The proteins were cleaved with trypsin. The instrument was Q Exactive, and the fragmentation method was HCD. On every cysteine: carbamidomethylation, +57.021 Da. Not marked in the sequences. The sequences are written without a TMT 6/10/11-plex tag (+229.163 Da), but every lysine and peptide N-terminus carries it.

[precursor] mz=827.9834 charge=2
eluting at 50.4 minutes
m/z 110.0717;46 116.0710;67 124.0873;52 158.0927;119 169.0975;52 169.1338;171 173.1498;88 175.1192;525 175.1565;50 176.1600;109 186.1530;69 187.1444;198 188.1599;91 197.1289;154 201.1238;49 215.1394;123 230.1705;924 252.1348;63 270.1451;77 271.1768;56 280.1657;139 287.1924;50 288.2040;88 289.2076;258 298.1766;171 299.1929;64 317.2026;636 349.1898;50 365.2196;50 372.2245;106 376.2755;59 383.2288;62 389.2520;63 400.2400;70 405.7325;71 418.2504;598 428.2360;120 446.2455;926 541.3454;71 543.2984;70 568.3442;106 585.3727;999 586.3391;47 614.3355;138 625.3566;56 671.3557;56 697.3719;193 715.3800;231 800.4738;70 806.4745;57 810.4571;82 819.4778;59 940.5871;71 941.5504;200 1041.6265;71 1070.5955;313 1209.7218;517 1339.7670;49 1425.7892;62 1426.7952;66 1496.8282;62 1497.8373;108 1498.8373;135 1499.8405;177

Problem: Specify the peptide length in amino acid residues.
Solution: It contains 13 residues.

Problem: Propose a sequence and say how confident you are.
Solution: SEPATLLQ[+0.9840]PVTIR
Certainty: 0.99

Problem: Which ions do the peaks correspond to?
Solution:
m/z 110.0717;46 [?] 116.0710;67 [?] 124.0873;52 [?] 158.0927;119 [y1-17] 169.0975;52 [int. PA] 169.1338;171 [int. PV-28] 173.1498;88 [?] 175.1192;525 [y1] 175.1565;50 [?] 176.1600;109 [?] 186.1530;69 [?] 187.1444;198 [int. TL-28] 188.1599;91 [?] 197.1289;154 [int. PV] 201.1238;49 [int. VT] 215.1394;123 [int. TL] 230.1705;924 [tag ion] 252.1348;63 [int. PAT-18] 270.1451;77 [int. PAT] 271.1768;56 [y2-17] 280.1657;139 [int. PVT-18] 287.1924;50 [?] 288.2040;88 [y2] 289.2076;258 [a1] 298.1766;171 [int. PVT] 299.1929;64 [?] 317.2026;636 [b1] 349.1898;50 [?] 365.2196;50 [?] 372.2245;106 [y3-17] 376.2755;59 [?] 383.2288;62 [int. PATL] 389.2520;63 [y3] 400.2400;70 [?] 405.7325;71 [?] 418.2504;598 [a2] 428.2360;120 [b2-18] 446.2455;926 [b2] 541.3454;71 [?] 543.2984;70 [b3] 568.3442;106 [y5-17] 585.3727;999 [y5] 586.3391;47 [a4] 614.3355;138 [b4] 625.3566;56 [int. PATLLQ[+0.9840]] 671.3557;56 [?] 697.3719;193 [b5-18] 715.3800;231 [b5] 800.4738;70 [?] 806.4745;57 [?] 810.4571;82 [b6-18] 819.4778;59 [prec-17^2+] 940.5871;71 [y8] 941.5504;200 [b7] 1041.6265;71 [y9] 1070.5955;313 [b8] 1209.7218;517 [y11] 1339.7670;49 [?] 1425.7892;62 [?] 1426.7952;66 [?] 1496.8282;62 [?] 1497.8373;108 [?] 1498.8373;135 [?] 1499.8405;177 [?]

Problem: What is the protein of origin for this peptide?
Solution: Myosin-binding protein C, fast-type (Mybpc2, Q5XKE0), residues 815 to 827.

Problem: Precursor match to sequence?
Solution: m/z (calc) = 827.9825; error = +1.1 ppm.

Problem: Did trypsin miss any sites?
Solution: Missed sites: 0.

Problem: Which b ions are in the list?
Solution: b1, b2, b3, b4, b5, b7 and b8.